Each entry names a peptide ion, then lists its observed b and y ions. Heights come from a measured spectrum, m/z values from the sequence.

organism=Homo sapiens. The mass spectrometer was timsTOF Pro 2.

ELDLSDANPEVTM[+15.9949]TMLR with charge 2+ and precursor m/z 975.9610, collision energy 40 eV
471.245	100	b4
558.277	16	b5
673.304	44	b6
744.341	64	b7
768.374	18	y6
858.384	58	b8
867.443	31	y7
1093.538	88	y9
1207.581	14	y10
1393.645	64	y12

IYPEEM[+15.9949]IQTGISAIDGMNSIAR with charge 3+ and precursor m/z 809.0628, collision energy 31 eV
246.156	13	y2
277.155	11	b2
359.240	13	y3
374.692	11	y7++
446.272	29	y4
488.748	11	y9++
503.250	10	b4
524.266	9	y10++
560.315	31	y5
567.782	24	y11++
624.324	11	y12++
632.293	8	b5
652.835	10	y13++
691.356	7	y6
703.359	14	y14++
748.377	70	y7
767.388	23	y15++
823.930	18	y16++
863.404	100	y8
976.488	31	y9
1026.490	8	y19++
1047.525	13	y10
1134.557	18	y11
1156.548	4	y21++
1247.641	3	y12
1304.663	7	y13
1405.710	7	y14

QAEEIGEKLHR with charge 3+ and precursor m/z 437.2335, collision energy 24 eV
312.178	72	y2
370.214	61	y6++
425.262	70	y3
426.756	84	y7++
491.277	100	y8++
553.357	31	y4
555.799	31	y9++
591.317	58	y10++
739.421	96	y6
981.548	65	y8

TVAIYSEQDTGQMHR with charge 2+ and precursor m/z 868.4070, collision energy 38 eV
272.160	100	b3
385.245	77	b4
443.218	24	y3
548.308	39	b5
628.298	48	y5
729.346	18	y6
764.383	39	b7
844.373	21	y7
972.432	22	y8
1101.474	29	y9
1108.516	32	b10
1188.506	46	y10
1351.570	56	y11
1561.695	9	b14

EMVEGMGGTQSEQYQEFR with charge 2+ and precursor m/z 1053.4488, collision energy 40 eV
322.187	62	y2
451.230	100	y3
489.201	52	b4
546.223	42	b5
579.289	61	y4
677.263	10	b6
734.285	28	b7
742.352	58	y5
870.410	38	y6
892.354	100	b9
999.453	76	y7
1020.412	10	b10
1086.485	43	y8
1214.544	22	y9
1236.487	11	b12
1364.546	43	b13
1429.634	16	y12
1617.696	10	y14

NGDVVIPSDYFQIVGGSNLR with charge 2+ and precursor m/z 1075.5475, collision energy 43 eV
287.099	53	b3
288.203	89	y2
386.167	64	b4
485.235	100	b5
489.278	49	y4
598.320	73	b6
603.321	30	y6
702.389	60	y7
815.473	40	y8
897.431	14	b9
943.532	27	y9
1060.495	50	b10
1207.563	43	b11
1253.664	44	y11
1448.706	27	b13
1552.775	31	y14

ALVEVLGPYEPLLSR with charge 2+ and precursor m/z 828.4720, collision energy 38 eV
284.197	18	b3
375.235	17	y3
413.239	23	b4
512.308	50	b5
585.372	16	y5
625.392	38	b6
682.413	34	b7
714.414	20	y6
877.478	7	y7
942.529	12	b9
974.531	64	y8
1031.552	100	y9
1071.572	12	b10
1144.636	32	y10
1243.704	19	y11
1372.747	3	y12
1471.816	17	y13

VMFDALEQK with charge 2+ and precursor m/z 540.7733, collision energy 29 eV
404.214	26	y3
493.212	25	b4
517.298	29	y4
588.335	20	y5
703.362	78	y6
806.375	17	b7
850.430	100	y7
981.471	38	y8